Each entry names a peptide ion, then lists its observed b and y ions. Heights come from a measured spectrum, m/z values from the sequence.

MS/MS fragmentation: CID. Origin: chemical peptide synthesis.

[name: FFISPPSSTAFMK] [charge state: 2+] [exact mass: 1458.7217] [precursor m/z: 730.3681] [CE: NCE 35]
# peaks
278.153 3 <y2>, 295.144 27 <b2>, 408.228 12 <b3>,
425.222 3 <y3>, 483.242 32 <y9(2+)>, 495.260 22 <b4>,
496.259 8 <y4>, 526.758 3 <y10(2+)>, 583.300 14 <y11(2+)>,
592.313 4 <b5>, 597.307 3 <y5>, 656.834 5 <y12(2+)>,
684.339 3 <y6>, 689.366 5 <b6>, 776.398 1 <b7>,
868.423 9 <y8>, 964.477 3 <b9>, 965.476 100 <y9>,
1035.515 4 <b10>, 1052.508 66 <y10>, 1165.592 29 <y11>,
1182.583 4 <b11>, 1313.623 4 <b12>

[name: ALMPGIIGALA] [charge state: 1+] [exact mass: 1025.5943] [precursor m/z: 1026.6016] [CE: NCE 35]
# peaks
444.282 2 <y5>, 557.366 4 <y6>, 583.327 7 <b6>,
696.411 17 <b7>, 711.440 56 <y8>, 753.433 7 <b8>,
824.470 44 <b9>, 842.480 12 <y9>, 937.554 100 <b10>,
955.565 2 <y10>

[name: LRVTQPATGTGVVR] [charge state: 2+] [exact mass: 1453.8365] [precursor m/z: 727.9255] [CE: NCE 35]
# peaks
270.192 9 <b2>, 274.187 1 <y2>, 369.261 3 <b3>,
430.277 3 <y4>, 470.309 6 <b4>, 513.291 2 <b10(2+)>,
531.325 3 <y5>, 541.801 2 <b11(2+)>, 588.346 10 <y6>,
591.336 2 <b12(2+)>, 598.367 27 <b5>, 640.870 4 <b13(2+)>,
671.383 7 <y13(2+)>, 689.394 8 <y7>, 695.420 9 <b6>,
760.431 5 <y8>, 766.457 9 <b7>, 857.484 100 <y9>,
867.505 7 <b8>, 924.526 3 <b9>, 985.543 12 <y10>,
1025.574 5 <b10>, 1082.595 10 <b11>, 1086.590 21 <y11>,
1181.664 14 <b12>, 1185.659 31 <y12>, 1280.732 26 <b13>